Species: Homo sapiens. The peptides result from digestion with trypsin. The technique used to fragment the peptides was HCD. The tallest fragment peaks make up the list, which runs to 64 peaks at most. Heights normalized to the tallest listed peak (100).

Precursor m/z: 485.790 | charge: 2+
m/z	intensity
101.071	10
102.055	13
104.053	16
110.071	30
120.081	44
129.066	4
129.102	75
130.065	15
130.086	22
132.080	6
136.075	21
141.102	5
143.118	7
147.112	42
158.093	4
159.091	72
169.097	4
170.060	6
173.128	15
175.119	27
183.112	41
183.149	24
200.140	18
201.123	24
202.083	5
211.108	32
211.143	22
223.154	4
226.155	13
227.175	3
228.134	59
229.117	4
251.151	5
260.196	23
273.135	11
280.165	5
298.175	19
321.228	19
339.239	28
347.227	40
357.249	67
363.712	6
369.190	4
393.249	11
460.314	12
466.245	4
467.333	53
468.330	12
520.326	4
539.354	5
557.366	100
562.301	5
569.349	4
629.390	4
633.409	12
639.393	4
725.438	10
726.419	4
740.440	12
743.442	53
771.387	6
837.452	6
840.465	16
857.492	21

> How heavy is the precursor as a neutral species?
The value is 969.565 Da, the product of (m/z − 1.00728) and 2.

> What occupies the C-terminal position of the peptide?
Residue: lysine (K).

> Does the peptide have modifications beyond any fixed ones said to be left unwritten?
Modifications to report: none.

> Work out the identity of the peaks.
  129.102 y1-H2O+
  130.086 y1-NH3+
  147.112 y1+
  159.091 imm. W
  173.128 internal IS-CO
  183.112 internal IS-H2O
  183.149 internal PI-CO
  200.140 a2+
  201.123 internal IS
  211.108 b2-NH3+
  211.143 internal PI
  228.134 b2+
  260.196 y2+
  280.165 internal PIS-H2O
  298.175 internal PIS
  347.227 y3+
  363.712 y6-NH3++
  460.314 y4+
  539.354 y5-H2O+
  557.366 y5+
  725.438 y6-H2O+
  726.419 y6-NH3+
  743.442 y6+
  840.465 y7-NH3+
  857.492 y7+

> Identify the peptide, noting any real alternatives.
1. LNWPISLK, firm

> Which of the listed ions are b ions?
b2.

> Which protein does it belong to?
von Willebrand factor A domain-containing protein 3B (VWA3B, Q502W6), residues 971 to 978.